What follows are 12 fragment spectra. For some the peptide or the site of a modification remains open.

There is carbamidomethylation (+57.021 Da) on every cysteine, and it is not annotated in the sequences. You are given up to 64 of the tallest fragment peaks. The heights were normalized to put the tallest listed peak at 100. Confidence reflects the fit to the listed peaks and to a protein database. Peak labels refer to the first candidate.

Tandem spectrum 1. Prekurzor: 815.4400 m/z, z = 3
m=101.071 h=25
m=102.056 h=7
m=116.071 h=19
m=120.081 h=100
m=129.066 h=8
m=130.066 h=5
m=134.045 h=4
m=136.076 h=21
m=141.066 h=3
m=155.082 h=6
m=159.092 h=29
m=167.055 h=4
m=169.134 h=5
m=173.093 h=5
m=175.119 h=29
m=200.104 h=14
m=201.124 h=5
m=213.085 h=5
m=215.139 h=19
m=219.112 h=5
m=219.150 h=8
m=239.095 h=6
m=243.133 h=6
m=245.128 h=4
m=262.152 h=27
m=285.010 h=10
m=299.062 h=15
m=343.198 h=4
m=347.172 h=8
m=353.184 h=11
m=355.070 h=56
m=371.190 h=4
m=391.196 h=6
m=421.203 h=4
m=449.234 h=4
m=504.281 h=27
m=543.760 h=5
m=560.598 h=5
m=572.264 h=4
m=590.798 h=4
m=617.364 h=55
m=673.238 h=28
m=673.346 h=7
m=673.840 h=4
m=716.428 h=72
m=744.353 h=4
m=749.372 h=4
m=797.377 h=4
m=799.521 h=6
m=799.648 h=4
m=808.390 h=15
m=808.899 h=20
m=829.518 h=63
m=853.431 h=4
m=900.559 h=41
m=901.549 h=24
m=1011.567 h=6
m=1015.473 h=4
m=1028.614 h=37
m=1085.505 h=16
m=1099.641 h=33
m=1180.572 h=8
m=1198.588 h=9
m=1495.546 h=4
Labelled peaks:
ion	m/z
y1 +R	175.119
y2 +S	262.152
y3 +E	391.196
y4 +L	504.281
y5 +L	617.364
y6 +V	716.428
y7 +L	829.518
y8 +A	900.559
y9 +Q	1028.614
y10 +A	1099.641
b2 +EI	243.133
b3 +Q	371.190
b9	1085.505
b10 +L	1198.588
b11(2+) +F	673.346
b14(2+) +AQA	808.390
y2-NH3	245.128
y9-NH3	1011.567
b3-H2O	353.184
b10-H2O	1180.572
b10-H2O(2+)	590.798
a1	102.056
a2	215.139
a3	343.198
internal QA	200.104
internal FA	219.112
internal FAQ	347.172
imm. Q	101.071
imm. F	120.081
b14(2+) M+1	808.899
First choice: EIQAQKEEELFAQALVLLESR
Assignment confidence: 0.99

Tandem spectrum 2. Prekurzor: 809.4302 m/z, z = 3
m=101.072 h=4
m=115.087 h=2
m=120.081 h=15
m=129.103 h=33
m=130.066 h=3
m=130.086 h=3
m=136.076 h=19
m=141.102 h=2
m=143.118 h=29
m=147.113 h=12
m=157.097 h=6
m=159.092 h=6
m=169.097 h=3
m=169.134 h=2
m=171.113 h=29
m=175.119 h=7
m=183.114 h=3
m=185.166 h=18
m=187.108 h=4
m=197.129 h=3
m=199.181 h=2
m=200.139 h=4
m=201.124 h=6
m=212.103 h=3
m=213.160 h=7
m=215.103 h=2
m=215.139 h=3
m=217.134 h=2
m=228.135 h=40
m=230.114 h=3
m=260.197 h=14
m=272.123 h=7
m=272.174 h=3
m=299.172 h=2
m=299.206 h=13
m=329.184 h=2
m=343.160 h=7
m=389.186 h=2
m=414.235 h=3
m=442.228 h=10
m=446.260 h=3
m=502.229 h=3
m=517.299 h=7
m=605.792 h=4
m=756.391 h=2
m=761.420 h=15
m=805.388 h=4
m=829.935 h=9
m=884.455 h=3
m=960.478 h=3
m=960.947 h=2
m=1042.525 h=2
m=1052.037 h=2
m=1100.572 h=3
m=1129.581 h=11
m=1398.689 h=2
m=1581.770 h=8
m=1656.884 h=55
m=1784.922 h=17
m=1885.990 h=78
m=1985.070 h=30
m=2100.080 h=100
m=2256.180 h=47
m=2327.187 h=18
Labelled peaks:
ion	m/z
y1 +K	147.113
y2 +L	260.197
y4 +GE	446.260
y5 +A	517.299
y7 +PF	761.420
y15	1656.884
y16 +Q	1784.922
y17 +T	1885.990
y18 +V	1985.070
y19 +D	2100.080
y21 +GV	2256.180
y22 +A	2327.187
b2 +VA	171.113
b3 +G	228.135
b5 +VD	442.228
y1-H2O	129.103
y1-NH3	130.086
y16-NH3(2+)	884.455
a2	143.118
a3	200.139
a5	414.235
internal GV	157.097
internal PV-CO	169.134
internal VT-H2O	183.114
internal VD-CO	187.108
internal PV	197.129
internal VT	201.124
internal TQ-H2O	212.103
internal VD	215.103
internal TQ	230.114
internal GVD	272.123
internal VTQ	329.184
internal AGVD	343.160
internal PFAGE	502.229
imm. Q	101.072
imm. F	120.081
First choice: VAGVDVTQPVRPVESMPFAGELK
Assignment confidence: 0.99

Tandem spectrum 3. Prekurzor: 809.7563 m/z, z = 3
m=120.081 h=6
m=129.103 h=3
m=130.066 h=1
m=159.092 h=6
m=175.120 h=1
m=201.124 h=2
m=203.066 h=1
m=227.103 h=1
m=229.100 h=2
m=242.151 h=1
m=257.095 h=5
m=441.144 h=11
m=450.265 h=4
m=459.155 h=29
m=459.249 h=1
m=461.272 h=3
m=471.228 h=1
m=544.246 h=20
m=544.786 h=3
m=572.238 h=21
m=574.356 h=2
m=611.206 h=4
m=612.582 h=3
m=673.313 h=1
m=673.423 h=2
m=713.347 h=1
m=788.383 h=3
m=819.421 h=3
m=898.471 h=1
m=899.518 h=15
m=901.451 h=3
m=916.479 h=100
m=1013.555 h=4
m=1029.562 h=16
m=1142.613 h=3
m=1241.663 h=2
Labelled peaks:
ion	m/z
y5	461.272
y6 +L	574.356
y7 +V	673.423
y9 +PE	899.518
y9(2+)	450.265
y10 +N	1013.555
y11 +E	1142.613
y12 +V	1241.663
a2	129.103
imm. W	159.092
First choice: GVLECVLQTWVENPEVLSGGIK
Assignment confidence: 0.90

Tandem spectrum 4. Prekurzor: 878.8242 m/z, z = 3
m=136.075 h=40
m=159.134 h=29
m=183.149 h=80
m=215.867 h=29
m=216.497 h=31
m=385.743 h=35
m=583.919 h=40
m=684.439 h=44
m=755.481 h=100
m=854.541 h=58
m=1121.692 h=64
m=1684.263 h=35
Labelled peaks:
ion	m/z
y6	684.439
y7 +A	755.481
y8 +V	854.541
y11 +GPI	1121.692
First choice: GSDGSLLPQFPIATEGPIVASPLLVR
Assignment confidence: 0.60
Lower-ranked matches: another sequence or form, 0.40

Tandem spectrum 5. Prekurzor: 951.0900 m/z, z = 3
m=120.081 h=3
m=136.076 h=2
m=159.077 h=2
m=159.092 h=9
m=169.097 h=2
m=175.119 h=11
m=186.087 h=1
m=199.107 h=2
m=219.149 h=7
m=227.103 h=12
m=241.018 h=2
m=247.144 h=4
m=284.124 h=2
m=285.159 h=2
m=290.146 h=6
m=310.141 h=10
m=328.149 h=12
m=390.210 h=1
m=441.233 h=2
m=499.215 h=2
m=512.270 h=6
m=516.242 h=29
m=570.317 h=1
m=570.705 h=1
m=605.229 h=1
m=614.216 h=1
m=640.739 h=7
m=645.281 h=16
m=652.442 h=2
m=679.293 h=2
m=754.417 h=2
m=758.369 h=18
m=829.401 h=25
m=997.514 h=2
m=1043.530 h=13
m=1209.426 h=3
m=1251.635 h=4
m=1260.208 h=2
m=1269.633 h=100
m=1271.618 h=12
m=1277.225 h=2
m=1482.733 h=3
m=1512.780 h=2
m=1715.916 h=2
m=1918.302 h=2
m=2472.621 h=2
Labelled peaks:
ion	m/z
y1 +R	175.119
y2 +D	290.146
y4 +PE	516.242
y5 +E	645.281
y6 +L	758.369
y7 +A	829.401
y9 +TL	1043.530
y11 +PE	1269.633
y14 +GGV	1482.733
b2 +FV	247.144
b6	679.293
y4-NH3	499.215
y11-H2O	1251.635
b11-H2O	1209.426
a2	219.149
internal AS	159.077
internal AGG	186.087
internal PE-CO	199.107
internal PE	227.103
internal PET-H2O	310.141
internal PET	328.149
internal PETL	441.233
internal PETLA	512.270
imm. F	120.081
First choice: FVSDTEDCDASAAGGVPETLALEPEDR
Assignment confidence: 0.90

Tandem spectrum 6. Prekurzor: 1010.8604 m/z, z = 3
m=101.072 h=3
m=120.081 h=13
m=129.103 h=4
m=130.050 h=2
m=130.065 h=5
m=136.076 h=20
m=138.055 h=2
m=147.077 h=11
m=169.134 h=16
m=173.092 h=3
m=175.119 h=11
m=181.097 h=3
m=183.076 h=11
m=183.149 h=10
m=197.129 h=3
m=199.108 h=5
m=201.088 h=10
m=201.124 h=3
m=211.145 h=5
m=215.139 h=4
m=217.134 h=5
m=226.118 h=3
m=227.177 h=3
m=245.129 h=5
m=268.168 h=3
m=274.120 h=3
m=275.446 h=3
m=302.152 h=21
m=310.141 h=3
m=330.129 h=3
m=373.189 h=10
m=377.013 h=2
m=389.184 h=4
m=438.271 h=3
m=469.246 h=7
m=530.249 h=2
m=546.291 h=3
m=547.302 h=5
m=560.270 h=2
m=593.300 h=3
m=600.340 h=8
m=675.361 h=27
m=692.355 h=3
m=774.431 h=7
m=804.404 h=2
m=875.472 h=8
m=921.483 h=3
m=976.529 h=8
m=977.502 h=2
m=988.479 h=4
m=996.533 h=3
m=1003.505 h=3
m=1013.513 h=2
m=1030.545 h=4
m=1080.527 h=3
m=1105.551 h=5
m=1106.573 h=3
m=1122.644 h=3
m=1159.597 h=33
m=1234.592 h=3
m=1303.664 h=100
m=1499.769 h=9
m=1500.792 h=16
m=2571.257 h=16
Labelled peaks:
ion	m/z
y1 +R	175.119
y4 +CVL	547.302
y6 +GA	675.361
y7 +V	774.431
y8 +T	875.472
y9 +T	976.529
y10 +E	1105.551
y12 +PT	1303.664
y14 +PV	1499.769
b5	600.340
b9	996.533
b10 +Y	1159.597
b4-H2O	469.246
a2	199.108
internal PV-CO	169.134
internal PL-CO	183.149
internal PV	197.129
internal TV	201.124
internal PL	211.145
internal PF-CO	217.134
internal GAP	226.118
internal LI	227.177
internal PF	245.129
internal PLG	268.168
internal PFG	302.152
internal CVL	373.189
imm. F	120.081
imm. Y	136.076
First choice: EPFLIEPLGYPFGAPVPTETTVGACVLR
Assignment confidence: 0.90

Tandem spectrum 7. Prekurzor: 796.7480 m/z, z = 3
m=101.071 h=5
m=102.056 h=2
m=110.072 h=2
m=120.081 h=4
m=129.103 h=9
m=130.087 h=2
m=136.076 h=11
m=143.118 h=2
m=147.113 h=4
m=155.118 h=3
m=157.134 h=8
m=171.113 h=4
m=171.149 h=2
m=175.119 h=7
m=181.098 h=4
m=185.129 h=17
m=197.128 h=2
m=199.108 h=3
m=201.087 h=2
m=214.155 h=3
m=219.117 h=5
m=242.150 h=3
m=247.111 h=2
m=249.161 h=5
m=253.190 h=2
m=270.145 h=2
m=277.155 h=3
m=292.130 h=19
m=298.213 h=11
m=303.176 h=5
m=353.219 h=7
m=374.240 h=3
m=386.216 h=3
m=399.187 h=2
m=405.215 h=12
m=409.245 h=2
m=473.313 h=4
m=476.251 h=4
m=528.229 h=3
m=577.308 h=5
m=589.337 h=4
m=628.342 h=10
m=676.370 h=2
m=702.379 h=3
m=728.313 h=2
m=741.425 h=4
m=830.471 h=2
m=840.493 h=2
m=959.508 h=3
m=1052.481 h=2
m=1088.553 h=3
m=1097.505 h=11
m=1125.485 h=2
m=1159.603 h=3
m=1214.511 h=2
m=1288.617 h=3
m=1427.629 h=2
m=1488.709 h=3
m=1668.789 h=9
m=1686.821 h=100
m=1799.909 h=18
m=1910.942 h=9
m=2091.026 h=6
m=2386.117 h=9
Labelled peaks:
ion	m/z
y1 +K	147.113
y3 +NI	374.240
y4 +V	473.313
y6 +ND	702.379
y7 +K	830.471
y8 +E	959.508
y9 +E	1088.553
y10 +A	1159.603
y11 +E	1288.617
y13 +AE	1488.709
y15 +PT	1686.821
y16 +I	1799.909
y18 +YQ	2091.026
b2 +LA	185.129
b3 +I	298.213
b5 +YQ	589.337
y1-H2O	129.103
y1-NH3	130.087
y15-H2O	1668.789
y17-NH3	1910.942
a2	157.134
internal PT-CO	171.113
internal PT-H2O	181.098
internal PT	199.108
internal AE	201.087
internal QI-CO	214.155
internal QI	242.150
internal IY-CO	249.161
internal PTA	270.145
internal IY	277.155
internal YQ	292.130
internal PTAE	399.187
internal IYQ	405.215
internal AIYQ	476.251
internal PTAEE	528.229
imm. Q	101.071
imm. E	102.056
imm. Y	136.076
First choice: LAIYQIPTAEEAEEKNDVNIK
Assignment confidence: 0.99

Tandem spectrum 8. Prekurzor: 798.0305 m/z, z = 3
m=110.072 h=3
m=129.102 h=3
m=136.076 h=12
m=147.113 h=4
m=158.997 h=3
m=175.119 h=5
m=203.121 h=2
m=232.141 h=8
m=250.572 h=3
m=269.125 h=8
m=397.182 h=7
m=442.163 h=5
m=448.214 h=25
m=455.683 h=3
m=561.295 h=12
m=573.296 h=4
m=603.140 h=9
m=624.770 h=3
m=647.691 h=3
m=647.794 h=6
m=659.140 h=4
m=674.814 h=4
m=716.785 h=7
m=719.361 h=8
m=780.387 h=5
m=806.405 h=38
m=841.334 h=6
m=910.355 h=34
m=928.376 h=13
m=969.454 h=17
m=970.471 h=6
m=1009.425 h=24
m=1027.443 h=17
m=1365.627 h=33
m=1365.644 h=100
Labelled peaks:
ion	m/z
y1 +R	175.119
y2 +G	232.141
y4 +SE	448.214
y5 +I	561.295
y7 +SA	719.361
y8 +S	806.405
y9 +Y	969.454
y13	1365.644
b10	841.334
b11 +S	928.376
b12 +V	1027.443
y13-NH3(2+)	674.814
b11-H2O	910.355
b11-H2O(2+)	455.683
b12-H2O	1009.425
internal PGN	269.125
internal PGNQ	397.182
imm. H	110.072
imm. Y	136.076
First choice: EAAHSSSGGGSVPGNQYSSAISEGR
Assignment confidence: 0.90

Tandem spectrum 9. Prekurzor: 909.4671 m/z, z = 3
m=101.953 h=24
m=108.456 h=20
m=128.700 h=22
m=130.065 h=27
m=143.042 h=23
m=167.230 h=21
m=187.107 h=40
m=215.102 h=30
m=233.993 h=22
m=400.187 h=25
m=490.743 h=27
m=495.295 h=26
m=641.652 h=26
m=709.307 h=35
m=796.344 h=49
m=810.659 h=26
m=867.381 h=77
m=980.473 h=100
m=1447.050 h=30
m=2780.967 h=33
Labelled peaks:
ion	m/z
y6	709.307
y7 +S	796.344
y8 +A	867.381
y9 +L	980.473
y9(2+)	490.743
b2 +DV	215.102
b4 +AN	400.187
a2	187.107
First choice: DVANPINAIAWSPLGNLLASCSSEVK
Assignment confidence: 0.60
Lower-ranked matches: another sequence or form, 0.40

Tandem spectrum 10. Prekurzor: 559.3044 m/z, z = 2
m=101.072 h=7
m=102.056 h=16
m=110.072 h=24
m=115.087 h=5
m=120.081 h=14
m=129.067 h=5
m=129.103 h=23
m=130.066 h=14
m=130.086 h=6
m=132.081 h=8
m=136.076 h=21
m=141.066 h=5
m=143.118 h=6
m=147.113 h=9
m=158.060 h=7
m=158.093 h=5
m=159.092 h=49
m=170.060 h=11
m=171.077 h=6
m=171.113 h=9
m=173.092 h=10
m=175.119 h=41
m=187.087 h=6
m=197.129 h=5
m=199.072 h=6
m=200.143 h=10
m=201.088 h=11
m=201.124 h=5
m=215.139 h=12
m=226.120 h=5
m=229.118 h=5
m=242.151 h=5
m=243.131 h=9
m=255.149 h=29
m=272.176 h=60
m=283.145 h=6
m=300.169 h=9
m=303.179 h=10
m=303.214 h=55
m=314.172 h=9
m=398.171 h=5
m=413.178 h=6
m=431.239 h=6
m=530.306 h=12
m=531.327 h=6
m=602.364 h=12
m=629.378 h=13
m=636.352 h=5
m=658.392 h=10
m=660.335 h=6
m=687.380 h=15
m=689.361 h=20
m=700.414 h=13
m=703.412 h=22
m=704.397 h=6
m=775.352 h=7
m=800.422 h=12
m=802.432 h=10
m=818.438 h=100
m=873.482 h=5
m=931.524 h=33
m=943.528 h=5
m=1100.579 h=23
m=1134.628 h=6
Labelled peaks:
ion	m/z
y1 +R	175.119
y2 +K	303.214
y4 +LD	531.327
y5 +A	602.364
y6 +T	703.412
y7 +D	818.438
y8 +L	931.524
b2 +WL	300.169
y1-NH3	158.093
y7-H2O	800.422
a2	272.176
internal TA	173.092
internal LD-CO	201.124
internal LD	229.118
imm. W	159.092
First choice: WLDTALDKR
Assignment confidence: 0.99

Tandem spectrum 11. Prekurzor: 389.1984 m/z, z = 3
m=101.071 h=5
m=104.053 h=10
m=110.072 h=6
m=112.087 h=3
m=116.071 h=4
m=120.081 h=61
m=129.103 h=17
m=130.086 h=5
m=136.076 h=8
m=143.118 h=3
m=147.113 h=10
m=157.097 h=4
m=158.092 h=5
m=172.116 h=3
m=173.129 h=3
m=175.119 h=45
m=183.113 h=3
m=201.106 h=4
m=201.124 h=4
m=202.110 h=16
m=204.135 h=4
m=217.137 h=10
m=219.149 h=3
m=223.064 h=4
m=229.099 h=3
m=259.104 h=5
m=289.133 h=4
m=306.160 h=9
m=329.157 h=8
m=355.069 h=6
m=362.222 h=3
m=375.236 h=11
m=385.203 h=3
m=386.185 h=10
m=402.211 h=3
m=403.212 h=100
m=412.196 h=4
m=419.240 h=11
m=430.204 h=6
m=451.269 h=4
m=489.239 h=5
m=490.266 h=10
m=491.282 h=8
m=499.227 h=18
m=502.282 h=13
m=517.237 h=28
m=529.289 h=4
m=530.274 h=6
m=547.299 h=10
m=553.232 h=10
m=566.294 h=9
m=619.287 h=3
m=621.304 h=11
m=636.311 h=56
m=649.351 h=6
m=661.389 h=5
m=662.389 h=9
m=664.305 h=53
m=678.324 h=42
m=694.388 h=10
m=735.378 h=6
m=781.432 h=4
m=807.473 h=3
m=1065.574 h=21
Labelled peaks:
ion	m/z
y1 +R	175.119
y2 +M	306.160
y3 +P	403.212
y3(2+)	202.110
y4 +V	502.282
y5 +F	649.351
b3 +RGD	329.157
b4 +T	430.204
b5 +S	517.237
b6 +F	664.305
y1-NH3	158.092
y2-NH3	289.133
y3-H2O	385.203
y3-NH3	386.185
b4-H2O	412.196
b5-H2O	499.227
a4	402.211
a5	489.239
a6	636.311
internal PM-CO	201.106
internal PM	229.099
imm. M	104.053
imm. R-NH3	112.087
imm. F	120.081
First choice: RGDTSFVPMR
Assignment confidence: 0.99

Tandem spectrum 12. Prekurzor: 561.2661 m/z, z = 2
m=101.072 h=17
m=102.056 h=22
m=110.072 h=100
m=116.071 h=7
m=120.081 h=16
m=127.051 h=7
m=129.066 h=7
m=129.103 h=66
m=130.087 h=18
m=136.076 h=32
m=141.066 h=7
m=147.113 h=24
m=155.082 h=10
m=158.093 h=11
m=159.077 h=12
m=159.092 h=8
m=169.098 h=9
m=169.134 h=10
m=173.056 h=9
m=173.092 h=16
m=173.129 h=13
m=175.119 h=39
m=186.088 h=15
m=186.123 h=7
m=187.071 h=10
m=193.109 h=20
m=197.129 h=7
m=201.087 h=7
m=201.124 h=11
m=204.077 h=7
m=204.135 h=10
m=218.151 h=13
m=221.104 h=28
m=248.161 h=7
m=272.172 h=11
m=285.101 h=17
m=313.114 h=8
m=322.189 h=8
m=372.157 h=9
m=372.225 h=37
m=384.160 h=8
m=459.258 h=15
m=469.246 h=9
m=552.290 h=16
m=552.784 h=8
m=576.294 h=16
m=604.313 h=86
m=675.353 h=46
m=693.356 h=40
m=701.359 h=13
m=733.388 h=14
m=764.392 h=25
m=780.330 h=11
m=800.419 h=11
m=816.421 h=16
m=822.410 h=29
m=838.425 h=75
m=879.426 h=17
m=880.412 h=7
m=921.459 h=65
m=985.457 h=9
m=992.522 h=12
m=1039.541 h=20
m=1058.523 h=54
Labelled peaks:
ion	m/z
y1 +K	147.113
y2 +G	204.135
y4 +PA	372.225
y5 +S	459.258
y7 +SF	693.356
y8 +A	764.392
b2 +GD	173.056
y1-H2O	129.103
y1-NH3	130.087
y2-H2O	186.123
y7-H2O	675.353
imm. F	120.081
First choice: GDANASFSPAGK
Assignment confidence: 0.99

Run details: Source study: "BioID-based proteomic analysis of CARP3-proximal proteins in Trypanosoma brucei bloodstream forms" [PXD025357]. Biological source: Trypanosoma brucei. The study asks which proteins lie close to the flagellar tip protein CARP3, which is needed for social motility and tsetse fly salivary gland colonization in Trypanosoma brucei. Digest: trypsin. Instrument = Q Exactive. Peaks come from MaxQuant's processed lists, in which most multiply charged fragments are given as 1+.